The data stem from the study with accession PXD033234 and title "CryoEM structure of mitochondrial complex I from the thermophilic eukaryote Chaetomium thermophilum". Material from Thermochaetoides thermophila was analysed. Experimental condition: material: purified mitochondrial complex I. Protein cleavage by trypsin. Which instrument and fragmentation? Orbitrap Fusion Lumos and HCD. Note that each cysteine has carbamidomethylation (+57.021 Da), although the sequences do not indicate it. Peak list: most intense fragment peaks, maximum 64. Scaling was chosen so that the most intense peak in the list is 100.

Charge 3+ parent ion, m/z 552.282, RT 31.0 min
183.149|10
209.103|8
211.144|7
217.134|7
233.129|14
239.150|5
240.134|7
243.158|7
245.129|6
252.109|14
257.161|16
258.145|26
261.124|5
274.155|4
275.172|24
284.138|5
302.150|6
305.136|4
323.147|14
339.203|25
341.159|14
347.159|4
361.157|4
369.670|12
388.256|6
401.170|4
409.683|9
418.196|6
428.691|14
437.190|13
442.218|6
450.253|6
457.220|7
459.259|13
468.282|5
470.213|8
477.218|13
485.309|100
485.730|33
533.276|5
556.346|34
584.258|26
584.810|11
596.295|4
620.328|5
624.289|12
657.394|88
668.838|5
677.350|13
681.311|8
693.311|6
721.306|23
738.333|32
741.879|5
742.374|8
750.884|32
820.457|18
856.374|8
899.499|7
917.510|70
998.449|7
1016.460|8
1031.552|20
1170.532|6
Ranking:
1. GPFNAHNPYTAPIQK (confidence 99%)
PTMs: none
Monoisotopic mass: 1653.8263 Da
Backbone bonds with an ion: 13 of 14
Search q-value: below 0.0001
Protein: NADPH--cytochrome P450 reductase (cprA, G0S5R5)
Neutral mass: 1653.824 Da
Fragment annotation: y2 +QK = 275.17, y3 +I = 388.26, y4 +P = 485.31, y4++ = 243.16, y5 +A = 556.35, y6 +T = 657.39, y7 +Y = 820.46, y8 +P = 917.51, y8++ = 459.26, y9 +N = 1031.55, y10++ +H = 584.81, y11++ +A = 620.33, y12++ +N = 677.35, y13++ +F = 750.88, y14+++ +P = 533.28, b3 +GPF = 302.15, b6 +NAH = 624.29, b7 +N = 738.33, b7++ = 369.67, b8++ +P = 418.20, b9 +Y = 998.45, b11 +TA = 1170.53, y2-H2O = 257.16, y2-NH3 = 258.15, y4-NH3 = 468.28, y8-H2O = 899.50, y8-H2O++ = 450.25, y12-NH3++ = 668.84, y13-H2O++ = 741.88, y13-NH3++ = 742.37, b3-H2O = 284.14, b7-NH3 = 721.31, b7-NH3++ = 361.16, b8-NH3++ = 409.68, a3 = 274.16, a6 = 596.30, int(PI-CO) = 183.15, int(AH) = 209.10, int(PI) = 211.14, int(PF-CO) = 217.13, int(PY-CO) = 233.13, int(PF) = 245.13, int(HN) = 252.11, int(PY) = 261.12, int(NAH) = 323.15, int(PIQ) = 339.20, int(NAHN) = 437.19, int(FNAH) = 470.21, int(PFNAHN) = 681.31